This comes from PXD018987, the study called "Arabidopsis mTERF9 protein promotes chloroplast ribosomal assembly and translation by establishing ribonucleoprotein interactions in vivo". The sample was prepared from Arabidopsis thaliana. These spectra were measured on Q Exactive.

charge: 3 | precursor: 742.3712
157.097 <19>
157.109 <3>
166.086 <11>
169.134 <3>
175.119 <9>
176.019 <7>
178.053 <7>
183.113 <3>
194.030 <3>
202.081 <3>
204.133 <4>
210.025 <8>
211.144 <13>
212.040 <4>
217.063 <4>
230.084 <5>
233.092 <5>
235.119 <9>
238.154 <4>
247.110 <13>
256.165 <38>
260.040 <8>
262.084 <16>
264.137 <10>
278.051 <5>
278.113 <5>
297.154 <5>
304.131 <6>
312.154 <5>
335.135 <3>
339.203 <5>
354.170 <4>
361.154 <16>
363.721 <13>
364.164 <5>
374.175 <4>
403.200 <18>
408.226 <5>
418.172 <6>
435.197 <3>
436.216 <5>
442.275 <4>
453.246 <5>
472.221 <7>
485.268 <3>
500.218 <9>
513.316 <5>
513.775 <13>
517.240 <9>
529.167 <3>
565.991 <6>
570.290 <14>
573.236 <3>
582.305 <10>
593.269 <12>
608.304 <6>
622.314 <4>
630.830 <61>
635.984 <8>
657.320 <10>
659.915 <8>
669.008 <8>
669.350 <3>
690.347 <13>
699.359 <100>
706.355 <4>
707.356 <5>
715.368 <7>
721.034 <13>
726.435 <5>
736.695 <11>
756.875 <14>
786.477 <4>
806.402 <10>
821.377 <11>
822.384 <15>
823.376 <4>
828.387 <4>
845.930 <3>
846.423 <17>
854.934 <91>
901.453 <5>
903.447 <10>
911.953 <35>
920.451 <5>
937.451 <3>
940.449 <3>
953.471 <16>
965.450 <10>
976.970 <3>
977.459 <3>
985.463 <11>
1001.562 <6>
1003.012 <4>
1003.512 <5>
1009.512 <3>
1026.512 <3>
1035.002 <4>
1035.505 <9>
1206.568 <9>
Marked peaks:
175.119: y(1)
442.275: y(4)
513.316: y(5)
726.435: y(7)
363.721: y(7)^2+
485.268: y(10)^2+
513.775: y(11)^2+
582.305: y(12)^2+
630.830: y(13)^2+
699.359: y(14)^2+
756.875: y(15)^2+
806.402: y(16)^2+
854.934: y(17)^2+
911.953: y(18)^2+
985.463: y(19)^2+
657.320: y(19)^3+
1035.002: y(20)^2+
157.097: b(2)
256.165: b(3)
403.200: b(4)
517.240: b(5)
828.387: b(8)
965.450: b(9)
157.109: y(1)-18
1009.512: y(11)-17
622.314: y(13)-17^2+
690.347: y(14)-18^2+
845.930: y(17)-18^2+
846.423: y(17)-17^2+
903.447: y(18)-17^2+
953.471: y(19)-64^2+
976.970: y(19)-17^2+
1003.012: y(20)-64^2+
238.154: b(3)-18
339.203: b(4)-64
453.246: b(5)-64
500.218: b(5)-17
901.453: b(9)-64
937.451: a(9)
721.034: precursor-64^3+
736.695: precursor-17^3+
211.144: internal-PI
235.119: internal-HP
247.110: internal-VM(ox)
262.084: internal-M(ox)N
312.154: internal-PVD
361.154: internal-VM(ox)N
977.459: y(19)-17^2+ 13C
1003.512: y(20)-64^2+ 13C
Possible identities:
1) GVVM(ox)NPVDHPHGGGEGRAPIGR, very strong, 99%
Modified residues: oxidation on M4
Elemental formula: C93H149N33O29S
Calculated mass: 2224.0920 Da
Precursor mass error: -0.1 ppm
Intensity explained: 70%
Bonds covered: 15 of 21
Species: Arabidopsis thaliana
Measured neutral mass: 2224.092 Da
Order not fixed by the main ion series: G1-V2, G13-E15, G16-R17, P19-G21